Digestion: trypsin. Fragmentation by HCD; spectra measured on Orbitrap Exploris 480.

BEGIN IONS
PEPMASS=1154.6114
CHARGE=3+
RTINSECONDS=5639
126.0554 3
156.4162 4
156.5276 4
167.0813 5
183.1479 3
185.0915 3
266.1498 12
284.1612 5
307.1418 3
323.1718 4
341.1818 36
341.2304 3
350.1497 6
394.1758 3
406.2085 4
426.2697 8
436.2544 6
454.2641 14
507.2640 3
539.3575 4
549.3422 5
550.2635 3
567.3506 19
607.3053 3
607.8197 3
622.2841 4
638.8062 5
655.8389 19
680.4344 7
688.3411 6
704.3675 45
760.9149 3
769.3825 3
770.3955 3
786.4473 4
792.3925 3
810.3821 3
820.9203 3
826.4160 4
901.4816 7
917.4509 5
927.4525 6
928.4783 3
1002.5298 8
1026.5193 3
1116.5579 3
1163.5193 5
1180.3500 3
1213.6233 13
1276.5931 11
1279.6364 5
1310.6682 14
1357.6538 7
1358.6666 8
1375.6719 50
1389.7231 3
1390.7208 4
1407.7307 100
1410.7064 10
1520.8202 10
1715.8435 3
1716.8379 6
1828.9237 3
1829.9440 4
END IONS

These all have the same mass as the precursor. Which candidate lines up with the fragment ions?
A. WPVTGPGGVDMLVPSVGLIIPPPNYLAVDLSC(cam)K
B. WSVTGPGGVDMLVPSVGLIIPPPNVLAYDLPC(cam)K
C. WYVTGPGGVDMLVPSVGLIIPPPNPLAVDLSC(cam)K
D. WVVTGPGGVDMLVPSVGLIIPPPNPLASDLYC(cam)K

C
Count of matched b and y ions: 6 for A, 1 for B, 23 for C and 1 for D.

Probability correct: 0.99
Matched peaks:
ion	m/z
y13	1407.73
b13	1375.67
y13^2	704.37
internal-PSVG	341.18
internal-PSVGLI	567.35
y12^2	655.84
y12	1310.67
internal-PSVGL	454.26
y11	1213.62
internal-VPS-H2O	266.15
b12	1276.59
y14	1520.82
b13-H2O 13C	1358.67
y9	1002.53
b13-H2O	1357.65
b2	350.15
b17 13C	1716.84
b11	1163.52
internal-VPS	284.16
b9	917.45
internal-PS-H2O	167.08
y13-NH3	1390.72
y5	622.28
internal-PPPN	406.21
y7	792.39
y10	1116.56
y14^2	760.91
b17	1715.84
y11^2	607.31
b18	1828.92
internal-PS	185.09
y13-H2O	1389.72
y2	307.14
y3	394.18
b4	550.26
y4	507.26